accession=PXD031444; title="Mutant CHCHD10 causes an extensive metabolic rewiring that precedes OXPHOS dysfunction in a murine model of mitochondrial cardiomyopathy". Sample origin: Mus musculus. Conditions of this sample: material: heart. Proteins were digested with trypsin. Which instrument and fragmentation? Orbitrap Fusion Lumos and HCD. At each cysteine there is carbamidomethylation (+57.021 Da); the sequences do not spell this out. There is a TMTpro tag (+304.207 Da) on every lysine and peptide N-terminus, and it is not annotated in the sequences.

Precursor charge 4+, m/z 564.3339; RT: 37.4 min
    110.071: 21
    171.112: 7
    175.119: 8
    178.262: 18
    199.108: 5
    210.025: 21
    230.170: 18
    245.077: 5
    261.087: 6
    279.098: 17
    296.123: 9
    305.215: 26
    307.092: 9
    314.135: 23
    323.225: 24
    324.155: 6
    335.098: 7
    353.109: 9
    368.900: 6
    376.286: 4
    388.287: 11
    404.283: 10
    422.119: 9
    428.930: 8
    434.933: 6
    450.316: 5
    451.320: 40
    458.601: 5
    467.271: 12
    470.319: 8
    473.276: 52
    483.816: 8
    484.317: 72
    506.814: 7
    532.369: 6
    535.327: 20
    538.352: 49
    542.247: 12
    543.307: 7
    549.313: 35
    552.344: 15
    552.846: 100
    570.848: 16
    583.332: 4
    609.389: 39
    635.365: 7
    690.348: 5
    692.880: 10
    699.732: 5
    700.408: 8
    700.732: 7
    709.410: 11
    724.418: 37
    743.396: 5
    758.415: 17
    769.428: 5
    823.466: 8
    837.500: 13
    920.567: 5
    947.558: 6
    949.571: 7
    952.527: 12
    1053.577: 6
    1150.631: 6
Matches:
1. VMKHPTDLDASK	secure, 99%
Formula: C81[13C]21H171N19[15N]6O28S
Calculated monoisotopic mass: 2253.2973 Da
Mass error: +4.1 ppm
Bond coverage: 11 of 11
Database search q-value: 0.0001
Protein match: Creatine kinase S-type, mitochondrial (Ckmt2, Q6P8J7)
Residues the ladder does not order: none
Interpreted peaks: b4++ 552.846, b3++ 484.317, b7+++ 473.276, y2 538.352, y1 451.320, y3 609.389, y4 724.418, b9+++ 549.313, cleaved tag 305.215, int. PTD 314.135, immonium H 110.071, b2 535.327, y5 837.500, y6 952.527, int. PTDLD 542.247, b7++ 709.410, b1 404.283, int. PTD-H2O 296.123, b9++ 823.466, b7-H2O++ 700.408, int. PT-CO 171.112, y7 1053.577, b4+++ 368.900, y8 1150.631, b6+++ 434.933, int. PT 199.108, a1 376.286